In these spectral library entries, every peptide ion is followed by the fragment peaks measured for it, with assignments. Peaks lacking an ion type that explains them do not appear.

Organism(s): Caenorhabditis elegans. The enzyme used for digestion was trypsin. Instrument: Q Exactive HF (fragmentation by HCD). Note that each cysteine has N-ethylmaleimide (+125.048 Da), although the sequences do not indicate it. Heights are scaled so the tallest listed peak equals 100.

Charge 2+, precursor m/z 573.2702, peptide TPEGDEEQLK
84.045 12 E-H2O immonium
84.081 31 K-NH3 immonium
86.097 27 L/I immonium
88.040 3 D immonium
101.071 4 Q immonium
102.055 15 E immonium
129.102 21 y1-H2O
130.086 8 y1-NH3
147.113 20 y1
171.113 34 a2
181.097 4 b2-H2O
199.108 37 b2
227.103 16 internal PE
260.197 8 y2
284.124 2 internal PEG
310.140 4 b3-H2O
328.150 8 b3
388.256 6 y3
399.151 4 internal PEGD
513.741 6 y9-H2O(2+)
517.297 5 y4
522.746 100 y9(2+)
564.260 4 p-H2O(2+)
646.340 9 y5
761.367 5 y6
818.389 42 y7
886.342 5 b8
929.420 7 y8-H2O
947.432 38 y8
1044.485 7 y9
ID confidence: 0.99

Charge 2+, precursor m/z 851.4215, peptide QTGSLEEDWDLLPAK
129.102 15 y1-H2O
130.086 5 y1-NH3
147.113 19 y1
159.092 7 W immonium
169.097 6 internal PA
201.123 5 y2-NH3
202.119 7 a2
212.103 6 b2-H2O
213.087 8 b2-NH3
215.139 8 internal LE-CO
218.150 9 y2
230.114 19 b2
243.134 6 internal LE
297.192 4 y3-H2O
315.203 100 y3
356.157 6 b4-H2O
357.141 16 b4-NH3
374.168 4 b4
428.287 16 y4
469.242 4 b5-H2O
470.226 7 b5-NH3
541.372 8 y5
599.267 7 b6-NH3
656.398 5 y6
842.414 22 p-H2O(2+)
842.480 7 y7
957.505 10 y8
1086.548 17 y9
1143.460 8 b10-H2O
1197.580 4 y10-H2O
1215.591 21 y10
1256.546 8 b11-H2O
1328.676 7 y11
1369.629 11 b12-H2O
1415.710 4 y12
1472.731 12 y13
ID confidence: 0.99

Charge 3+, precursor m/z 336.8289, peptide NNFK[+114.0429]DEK
74.061 3 y1(2+)
84.045 7 E-H2O immonium
84.081 100 K-NH3 immonium
87.056 67 a1
88.040 21 D immonium
102.055 9 E immonium
120.081 43 F immonium
129.102 39 y1-H2O
130.086 16 y1-NH3
147.113 26 y1
212.067 9 b2-NH3
229.094 7 b2
258.145 36 y2-H2O
276.155 30 y2
317.162 5 y4(2+)
373.170 6 y3-H2O
390.697 3 y5(2+)
391.182 26 y3
633.321 5 y4
ID confidence: 0.99

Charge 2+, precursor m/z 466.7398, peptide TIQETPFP
70.066 49 P immonium
74.061 4 a1
84.045 4 E-H2O immonium
86.097 30 L/I immonium
101.071 6 Q immonium
102.056 2 E immonium
116.071 100 y1
120.081 22 F immonium
171.113 1 internal TP-CO
187.144 23 a2
197.128 3 b2-H2O
199.108 2 internal TP
215.139 5 b2
240.098 1 internal QE-H2O
242.150 2 internal IQ
245.128 5 y2-H2O
258.108 7 internal QE
263.139 2 y2
328.165 2 internal TPF-H2O
341.146 5 internal QET-H2O
343.198 4 b3
346.175 3 internal TPF
359.156 8 internal QET
360.192 3 y3
472.241 4 b4
555.277 5 b5-H2O
573.288 5 b5
652.330 2 b6-H2O
670.342 2 b6
ID confidence: 0.99

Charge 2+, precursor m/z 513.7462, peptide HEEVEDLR
72.081 7 V immonium
84.045 4 E-H2O immonium
86.097 30 L/I immonium
102.055 5 E immonium
110.072 100 H immonium
112.087 2 R-NH3 immonium
158.092 4 y1-NH3
175.119 14 y1
201.124 3 internal EV-CO
229.118 4 internal EV
239.114 19 a2
249.098 10 b2-H2O
267.109 38 b2
271.176 4 y2-NH3
288.203 97 y2
378.141 8 b3-H2O
396.151 7 b3
495.220 6 b4
532.273 3 y4
631.341 7 y5
739.290 21 b6
742.373 3 y6-H2O
760.384 27 y6
871.416 3 y7-H2O
889.427 30 y7
ID confidence: 0.99